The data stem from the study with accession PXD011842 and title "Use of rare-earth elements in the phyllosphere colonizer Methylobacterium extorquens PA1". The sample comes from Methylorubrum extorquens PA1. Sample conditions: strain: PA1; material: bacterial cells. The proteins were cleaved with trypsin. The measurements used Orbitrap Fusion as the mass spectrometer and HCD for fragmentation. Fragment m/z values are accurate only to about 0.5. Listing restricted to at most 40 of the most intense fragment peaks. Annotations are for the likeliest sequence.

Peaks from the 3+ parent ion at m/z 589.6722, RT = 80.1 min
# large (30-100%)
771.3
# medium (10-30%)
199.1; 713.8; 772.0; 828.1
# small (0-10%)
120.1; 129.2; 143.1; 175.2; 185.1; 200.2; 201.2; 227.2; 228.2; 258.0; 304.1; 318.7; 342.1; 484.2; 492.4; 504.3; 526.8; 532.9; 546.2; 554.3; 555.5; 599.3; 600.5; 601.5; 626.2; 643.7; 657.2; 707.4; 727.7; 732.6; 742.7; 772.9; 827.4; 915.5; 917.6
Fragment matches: y13++ = 771.3, a2 = 199.1, y12++ = 713.8, y2 = 304.1, b2 = 227.2, y1 = 175.2, b13++ = 732.6, y4 = 546.2
Match: LIDITRLPLGEIEER
Chance of being right: 99%
Other contenders: nothing close
Modified residues: none
Elemental formula: C78H135N21O25
Calculated mass: 1765.9938 Da
Backbone bonds with an ion: 5 of 14
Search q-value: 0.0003
Order taken from the database: I4-E11, I12-E13